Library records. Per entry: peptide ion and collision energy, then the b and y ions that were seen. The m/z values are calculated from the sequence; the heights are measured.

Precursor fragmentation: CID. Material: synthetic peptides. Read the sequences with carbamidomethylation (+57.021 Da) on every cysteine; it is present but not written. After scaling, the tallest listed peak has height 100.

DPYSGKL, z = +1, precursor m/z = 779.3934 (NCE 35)
376.150 [3] (b3)
404.250 [5] (y4)
463.182 [4] (b4)
520.204 [4] (b5)
567.314 [6] (y5)
648.299 [10] (b6)
664.366 [100] (y6)

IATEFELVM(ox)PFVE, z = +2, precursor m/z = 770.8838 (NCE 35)
247.129 [3] (y2)
394.197 [2] (y3)
415.219 [3] (b4)
491.250 [52] (y4)
562.287 [4] (b5)
638.285 [98] (y5)
691.330 [23] (b6)
737.354 [13] (y6)
804.414 [11] (b7)
850.438 [25] (y7)
903.482 [100] (b8)
979.480 [6] (y8)
1050.518 [63] (b9)
1126.549 [3] (y9)
1294.639 [13] (b11)
1393.707 [11] (b12)

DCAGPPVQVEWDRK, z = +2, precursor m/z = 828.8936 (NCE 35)
276.065 [2] (b2)
303.214 [14] (y2)
347.102 [1] (b3)
404.123 [2] (b4)
418.241 [6] (y3)
501.176 [1] (b5)
578.809 [2] (y9++)
598.229 [1] (b6)
604.320 [19] (y4)
627.336 [60] (y10++)
655.846 [20] (y11++)
691.365 [19] (y12++)
697.297 [6] (b7)
733.363 [21] (y5)
755.841 [4] (b13++)
771.380 [100] (y13++)
832.431 [3] (y6)
924.424 [8] (b9)
960.490 [17] (y7)
1053.467 [7] (b10)
1059.558 [3] (y8)
1156.611 [11] (y9)
1239.546 [5] (b11)
1253.664 [21] (y10)
1310.685 [11] (y11)
1354.573 [10] (b12)
1381.722 [4] (y12)
1510.674 [2] (b13)

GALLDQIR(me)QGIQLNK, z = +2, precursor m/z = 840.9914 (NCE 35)
242.150 [3] (b3)
261.156 [13] (y2)
355.234 [5] (b4)
374.240 [19] (y3)
441.264 [1] (b8++)
470.261 [8] (b5)
485.793 [18] (y8++)
502.298 [13] (y4)
505.293 [3] (b9++)
533.804 [7] (b10++)
542.335 [3] (y9++)
590.346 [11] (b11++)
598.320 [20] (b6)
606.365 [91] (y10++)
615.382 [5] (y5)
654.375 [23] (b12++)
663.878 [11] (y11++)
672.404 [16] (y6)
710.917 [23] (b13++)
711.404 [23] (b7)
720.420 [27] (y12++)
767.939 [12] (b14++)
776.962 [27] (y13++)
800.462 [20] (y7)
812.481 [17] (y14++)
881.520 [41] (b8)
970.579 [45] (y8)
1009.579 [28] (b9)
1066.600 [35] (b10)
1083.663 [18] (y9)
1179.684 [100] (b11)
1211.722 [13] (y10)
1307.743 [67] (b12)
1326.749 [20] (y11)
1420.827 [61] (b13)
1439.833 [5] (y12)
1534.870 [15] (b14)
1552.917 [7] (y13)

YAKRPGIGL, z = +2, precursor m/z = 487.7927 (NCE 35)
189.123 [9] (y2)
235.108 [26] (b2)
302.207 [3] (y3)
363.203 [3] (b3)
370.742 [88] (y7++)
393.735 [47] (b7++)
406.261 [80] (y8++)
422.245 [22] (b8++)
456.282 [84] (y5)
519.304 [67] (b4)
612.383 [67] (y6)
673.378 [4] (b6)
740.478 [100] (y7)
786.462 [17] (b7)
811.515 [21] (y8)
843.484 [5] (b8)

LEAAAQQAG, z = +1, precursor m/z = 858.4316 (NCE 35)
314.171 [2] (b3)
385.208 [7] (b4)
403.194 [6] (y4)
456.245 [7] (b5)
474.231 [5] (y5)
545.268 [5] (y6)
584.304 [32] (b6)
616.305 [15] (y7)
712.362 [64] (b7)
783.400 [100] (b8)

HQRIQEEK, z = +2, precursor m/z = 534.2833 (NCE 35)
266.125 [10] (b2)
267.132 [1] (y4++)
276.155 [22] (y2)
332.188 [5] (b5++)
396.709 [12] (b6++)
405.198 [5] (y3)
422.226 [22] (b3)
461.230 [100] (b7++)
465.754 [35] (y7++)
533.257 [1] (y4)
646.341 [12] (y5)
663.369 [14] (b5)
792.411 [78] (b6)
802.442 [36] (y6)
921.454 [44] (b7)
930.500 [19] (y7)

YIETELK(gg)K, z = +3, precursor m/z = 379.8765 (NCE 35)
147.113 [7] (y1)
195.129 [2] (y2++)
251.671 [9] (y3++)
277.155 [71] (b2)
316.192 [2] (y4++)
366.716 [10] (y5++)
389.251 [34] (y2)
406.197 [4] (b3)
431.237 [100] (y6++)
487.779 [38] (y7++)
496.258 [1] (b7++)
502.335 [31] (y3)
507.245 [5] (b4)
631.377 [8] (y4)
636.288 [12] (b5)
732.425 [4] (y5)